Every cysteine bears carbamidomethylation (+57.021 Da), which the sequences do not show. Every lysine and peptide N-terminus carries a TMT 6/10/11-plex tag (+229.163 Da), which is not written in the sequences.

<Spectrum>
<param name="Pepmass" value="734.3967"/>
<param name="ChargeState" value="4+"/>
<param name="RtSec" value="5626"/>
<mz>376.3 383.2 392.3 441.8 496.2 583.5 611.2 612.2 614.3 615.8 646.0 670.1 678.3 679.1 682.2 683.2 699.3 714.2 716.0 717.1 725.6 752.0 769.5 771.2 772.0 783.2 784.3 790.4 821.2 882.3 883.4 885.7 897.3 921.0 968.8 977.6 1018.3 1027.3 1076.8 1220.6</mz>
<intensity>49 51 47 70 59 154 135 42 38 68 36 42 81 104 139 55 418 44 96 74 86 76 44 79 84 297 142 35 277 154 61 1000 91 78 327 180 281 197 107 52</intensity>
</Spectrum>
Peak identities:
383.2	y3 +HAR
496.2	y4 +L
611.2	y5 +D
682.2	y6 +A
783.2	y7 +T
392.3	y7 2+
882.3	y8 +V
441.8	y8 2+
583.5	y11 2+ +PSV
790.4	y14 2+ +WVE
615.8	y16 3+ +HQ
678.3	b10 2+
771.2	b11 2+ +W
821.2	b12 2+ +V
885.7	b13 2+ +E
977.6	b15 2+ +PS
1027.3	b16 2+ +V
1076.8	b17 2+ +V
897.3	b22 3+
699.3	a5
968.8	b15-H2O 2+ or b15-NH3 2+
1018.3	b16-H2O 2+ or b16-NH3 2+
612.2	y5 isotope
683.2	y6 isotope
784.3	y7 isotope
883.4	y8 isotope
Peptide: TLVALFTDHQWVEPSVVTADLHAR [secure]
Modifications: only the fixed ones
Share of listed intensity explained: 83%
Order not shown by the fragments: T1-D8, H9-Q10, P14-S15, A23-R24

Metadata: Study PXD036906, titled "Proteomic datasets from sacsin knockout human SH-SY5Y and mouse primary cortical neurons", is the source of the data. Sample species: Mus musculus. Proteolysis: trypsin. The fragmentation method was CID. Low-resolution MS/MS; allow 0.5 m/z on fragment masses.